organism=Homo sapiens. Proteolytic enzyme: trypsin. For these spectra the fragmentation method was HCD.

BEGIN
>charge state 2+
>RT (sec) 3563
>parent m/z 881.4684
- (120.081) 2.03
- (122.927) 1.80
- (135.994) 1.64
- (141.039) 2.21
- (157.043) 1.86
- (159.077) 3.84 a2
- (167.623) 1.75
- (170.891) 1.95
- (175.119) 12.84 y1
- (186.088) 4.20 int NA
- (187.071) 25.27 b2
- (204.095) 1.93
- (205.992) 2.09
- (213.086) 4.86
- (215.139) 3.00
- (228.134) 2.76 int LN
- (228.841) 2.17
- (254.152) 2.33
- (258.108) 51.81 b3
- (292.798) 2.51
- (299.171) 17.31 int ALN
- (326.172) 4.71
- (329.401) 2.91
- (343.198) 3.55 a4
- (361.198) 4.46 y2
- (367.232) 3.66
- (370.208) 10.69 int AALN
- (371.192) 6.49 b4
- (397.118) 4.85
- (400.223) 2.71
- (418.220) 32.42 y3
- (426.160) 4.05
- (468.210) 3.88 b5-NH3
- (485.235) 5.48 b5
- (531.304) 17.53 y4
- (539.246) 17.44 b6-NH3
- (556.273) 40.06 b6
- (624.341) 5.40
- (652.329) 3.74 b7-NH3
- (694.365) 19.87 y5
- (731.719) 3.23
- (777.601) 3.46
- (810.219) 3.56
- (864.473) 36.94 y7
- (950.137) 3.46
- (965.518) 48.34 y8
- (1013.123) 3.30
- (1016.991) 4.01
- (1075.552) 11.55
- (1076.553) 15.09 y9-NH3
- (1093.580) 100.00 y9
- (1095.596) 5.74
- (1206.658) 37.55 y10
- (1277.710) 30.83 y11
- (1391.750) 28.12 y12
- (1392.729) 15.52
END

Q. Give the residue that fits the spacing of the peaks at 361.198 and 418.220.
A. The observed gap, 57.022, agrees with the residue mass of glycine (G), 57.021.

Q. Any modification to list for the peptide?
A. No, nothing to report.

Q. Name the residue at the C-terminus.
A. R, arginine.

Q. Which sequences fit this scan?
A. DAALNAIQTGLYIGWR [0.99]

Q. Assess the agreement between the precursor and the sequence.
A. The error is +0.7 ppm, given a calculated m/z of 881.4678.

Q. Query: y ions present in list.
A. y1, y2, y3, y4, y5, y7, y8, y9, y10, y11 and y12.

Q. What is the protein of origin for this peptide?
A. Protein FAM221B (FAM221B, A6H8Z2), residues 239 to 254.